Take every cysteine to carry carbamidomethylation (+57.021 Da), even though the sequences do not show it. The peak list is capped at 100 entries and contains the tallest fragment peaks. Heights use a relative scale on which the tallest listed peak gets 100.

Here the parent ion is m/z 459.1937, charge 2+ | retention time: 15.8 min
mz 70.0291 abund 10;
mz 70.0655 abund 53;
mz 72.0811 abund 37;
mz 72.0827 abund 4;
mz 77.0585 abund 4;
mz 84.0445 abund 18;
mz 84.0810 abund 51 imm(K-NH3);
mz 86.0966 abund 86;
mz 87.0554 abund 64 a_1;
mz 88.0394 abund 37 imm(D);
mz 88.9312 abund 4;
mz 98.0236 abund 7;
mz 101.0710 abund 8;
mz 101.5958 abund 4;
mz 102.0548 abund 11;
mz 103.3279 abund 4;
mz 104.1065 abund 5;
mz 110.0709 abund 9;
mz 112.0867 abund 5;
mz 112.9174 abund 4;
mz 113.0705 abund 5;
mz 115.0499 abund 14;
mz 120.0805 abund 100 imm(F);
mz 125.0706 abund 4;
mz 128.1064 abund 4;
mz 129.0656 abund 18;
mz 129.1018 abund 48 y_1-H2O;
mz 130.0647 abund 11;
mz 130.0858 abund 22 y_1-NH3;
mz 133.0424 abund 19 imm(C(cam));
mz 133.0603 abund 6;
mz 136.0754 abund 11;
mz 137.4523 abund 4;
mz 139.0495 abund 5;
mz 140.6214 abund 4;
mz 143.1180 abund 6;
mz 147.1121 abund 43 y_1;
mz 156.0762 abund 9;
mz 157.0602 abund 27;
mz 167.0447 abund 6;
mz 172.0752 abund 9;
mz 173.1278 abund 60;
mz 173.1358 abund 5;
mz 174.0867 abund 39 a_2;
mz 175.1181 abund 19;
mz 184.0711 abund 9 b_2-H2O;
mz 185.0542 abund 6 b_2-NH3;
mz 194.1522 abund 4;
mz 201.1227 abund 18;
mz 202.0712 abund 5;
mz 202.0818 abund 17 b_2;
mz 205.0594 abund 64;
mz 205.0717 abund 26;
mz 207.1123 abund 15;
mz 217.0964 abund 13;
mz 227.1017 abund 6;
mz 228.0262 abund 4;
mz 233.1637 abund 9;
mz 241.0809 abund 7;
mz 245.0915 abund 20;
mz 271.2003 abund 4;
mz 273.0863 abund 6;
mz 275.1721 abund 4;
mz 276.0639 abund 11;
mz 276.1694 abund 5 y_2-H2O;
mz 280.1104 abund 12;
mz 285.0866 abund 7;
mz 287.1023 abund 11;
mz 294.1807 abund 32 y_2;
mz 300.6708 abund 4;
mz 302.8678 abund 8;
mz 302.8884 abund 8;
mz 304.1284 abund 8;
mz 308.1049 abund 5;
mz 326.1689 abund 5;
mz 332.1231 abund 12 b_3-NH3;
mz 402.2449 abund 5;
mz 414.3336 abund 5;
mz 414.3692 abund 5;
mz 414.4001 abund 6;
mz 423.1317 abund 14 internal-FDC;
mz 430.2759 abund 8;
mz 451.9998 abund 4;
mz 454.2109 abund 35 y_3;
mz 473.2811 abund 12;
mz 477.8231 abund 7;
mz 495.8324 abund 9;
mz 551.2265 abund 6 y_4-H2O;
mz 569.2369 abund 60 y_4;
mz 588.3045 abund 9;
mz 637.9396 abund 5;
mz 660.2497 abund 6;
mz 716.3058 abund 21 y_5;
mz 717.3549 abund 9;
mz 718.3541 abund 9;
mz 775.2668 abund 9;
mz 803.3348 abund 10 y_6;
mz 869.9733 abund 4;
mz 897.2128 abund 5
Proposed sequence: NSFDCFK
Confidence: 99%
PTMs: only the fixed ones; Molecular formula: C40H56N10O13S; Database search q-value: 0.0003

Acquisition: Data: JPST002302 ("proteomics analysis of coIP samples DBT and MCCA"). The sample was prepared from Mus musculus. Recorded for this sample: genotype: wild type; treatment: IgG control pull-down. Proteins were cut into peptides with trypsin. The instrument in this experiment was Q Exactive; ions were fragmented by HCD.